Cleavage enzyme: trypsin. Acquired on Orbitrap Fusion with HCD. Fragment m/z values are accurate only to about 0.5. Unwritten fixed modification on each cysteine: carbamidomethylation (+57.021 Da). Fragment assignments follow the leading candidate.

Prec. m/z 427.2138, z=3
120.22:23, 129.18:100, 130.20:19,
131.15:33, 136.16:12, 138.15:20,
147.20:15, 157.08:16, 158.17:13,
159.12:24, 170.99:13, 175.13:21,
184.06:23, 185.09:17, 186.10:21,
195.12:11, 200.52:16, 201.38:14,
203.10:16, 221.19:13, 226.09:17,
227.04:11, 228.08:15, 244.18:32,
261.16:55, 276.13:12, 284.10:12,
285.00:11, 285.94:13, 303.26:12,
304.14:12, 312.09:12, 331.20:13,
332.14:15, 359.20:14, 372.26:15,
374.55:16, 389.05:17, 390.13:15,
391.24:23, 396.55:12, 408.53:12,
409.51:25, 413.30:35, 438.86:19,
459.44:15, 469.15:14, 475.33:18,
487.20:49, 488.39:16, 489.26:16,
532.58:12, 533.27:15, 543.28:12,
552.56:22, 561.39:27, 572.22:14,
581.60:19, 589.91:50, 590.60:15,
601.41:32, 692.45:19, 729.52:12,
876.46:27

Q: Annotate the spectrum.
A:
y1+ +K: 147.20
y3+ +GG: 261.16
y5+ +PE: 487.20
y6+ +N: 601.41
y8+ +FK: 876.46
y8++: 438.86
y11++ +GST: 561.39
y12++ +G: 589.91
b2+ +TG: 159.12
b6++: 276.13
y1-H2O+: 129.18
y2-H2O+: 186.10
a2+ or y3++: 131.15
y5++ or y7+++: 244.18
b6-H2O+ or y10++: 533.27
imm F: 120.22
y5+ iso1: 488.39

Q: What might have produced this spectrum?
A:
  TGGSTFKNPEGGK | 99%